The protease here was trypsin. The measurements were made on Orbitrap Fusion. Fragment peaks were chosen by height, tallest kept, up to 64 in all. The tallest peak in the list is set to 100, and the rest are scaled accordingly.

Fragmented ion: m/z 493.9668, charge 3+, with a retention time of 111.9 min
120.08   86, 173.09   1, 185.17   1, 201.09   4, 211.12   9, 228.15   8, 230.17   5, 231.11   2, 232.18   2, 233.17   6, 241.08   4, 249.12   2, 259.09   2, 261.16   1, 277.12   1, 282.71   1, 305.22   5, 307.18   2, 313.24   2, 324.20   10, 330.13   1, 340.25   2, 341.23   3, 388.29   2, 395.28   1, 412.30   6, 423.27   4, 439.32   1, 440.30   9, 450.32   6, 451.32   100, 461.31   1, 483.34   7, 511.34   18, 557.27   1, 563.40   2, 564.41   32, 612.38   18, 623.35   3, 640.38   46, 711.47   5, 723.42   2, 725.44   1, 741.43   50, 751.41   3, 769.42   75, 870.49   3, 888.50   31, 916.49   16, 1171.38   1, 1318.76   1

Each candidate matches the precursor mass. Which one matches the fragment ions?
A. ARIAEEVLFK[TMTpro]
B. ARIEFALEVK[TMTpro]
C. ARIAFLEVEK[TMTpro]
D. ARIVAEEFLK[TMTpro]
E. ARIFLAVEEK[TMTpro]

It's D: ARIVAEEFLK[TMTpro]. Matched b and y fragment ions: 5 for A, 3 for B, 3 for C, 11 for D and 3 for E.

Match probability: 0.99
Labelled peaks: {"y1": 451.32, "imm. F": 120.08, "b7": 769.42, "a7": 741.43, "b6": 640.38, "y2": 564.41, "a8": 888.50, "b5": 511.34, "a6": 612.38, "b8": 916.49, "b3-NH3": 324.20, "b2-NH3": 211.12, "b4": 440.30, "b2": 228.15, "a5": 483.34, "int(FL-CO)": 233.17, "a4": 412.30, "intact tag": 305.22, "y3": 711.47, "int(EE-H2O)": 241.08, "int(AE)": 201.09, "b4-NH3": 423.27, "b3": 341.23, "b7-H2O": 751.41, "b6-NH3": 623.35, "int(EF-CO)": 249.12, "a3": 313.24, "int(EE)": 259.09, "int(AE-CO)": 173.09, "y2++": 282.71, "int(EF)": 277.12, "int(FL)": 261.16, "int(AEE)": 330.13}